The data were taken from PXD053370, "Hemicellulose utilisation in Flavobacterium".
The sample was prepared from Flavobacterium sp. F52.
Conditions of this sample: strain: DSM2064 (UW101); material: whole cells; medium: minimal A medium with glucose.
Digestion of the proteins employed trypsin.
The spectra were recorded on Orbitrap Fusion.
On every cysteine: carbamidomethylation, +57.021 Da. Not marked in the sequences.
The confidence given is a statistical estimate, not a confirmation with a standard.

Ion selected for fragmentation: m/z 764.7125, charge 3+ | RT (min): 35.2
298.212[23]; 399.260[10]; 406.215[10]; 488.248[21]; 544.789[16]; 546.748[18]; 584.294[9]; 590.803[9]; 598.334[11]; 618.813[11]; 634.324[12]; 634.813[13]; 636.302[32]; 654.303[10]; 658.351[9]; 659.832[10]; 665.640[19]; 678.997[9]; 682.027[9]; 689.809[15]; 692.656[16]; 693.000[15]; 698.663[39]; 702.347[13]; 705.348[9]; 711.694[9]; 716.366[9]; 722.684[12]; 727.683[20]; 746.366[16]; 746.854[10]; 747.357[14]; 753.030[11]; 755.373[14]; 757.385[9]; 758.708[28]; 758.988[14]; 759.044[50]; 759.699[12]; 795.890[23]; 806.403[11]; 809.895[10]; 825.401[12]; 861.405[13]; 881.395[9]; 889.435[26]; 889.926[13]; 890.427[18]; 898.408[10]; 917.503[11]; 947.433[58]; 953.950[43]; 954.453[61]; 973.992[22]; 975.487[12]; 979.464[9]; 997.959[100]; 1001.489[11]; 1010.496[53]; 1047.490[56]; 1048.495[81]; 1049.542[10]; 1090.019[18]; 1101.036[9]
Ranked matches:
1. VVVTN(+0.98)GMVIPNYSKPDDWEK	90%
Modified residues: deamidation on N5; Molecular formula: C103H158N24O33S; Precursor mass error: +0.6 ppm; Explained intensity: 41%; Cleavages seen: 8 of 19; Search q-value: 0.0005; Protein match: Urocanate hydratase (hutU, A0AAC9GGV1); Stretches of unproven order: P10-K20
Fragment assignments: 298.212 is b3+; 399.260 is b4+; 488.248 is internal-IPNY; 665.640 is y17+++; 689.809 is y11++; 698.663 is y18+++; 702.347 is b7+; 746.366 is y12++; 758.708 is prec-H2O+++; 759.044 is prec-NH3+++; 795.890 is y13++; 861.405 is y14++; 881.395 is y15-NH3++; 889.926 is y15++; 890.427 is y15++ M+1; 947.433 is y16++; 997.959 is y17++; 1047.490 is y18++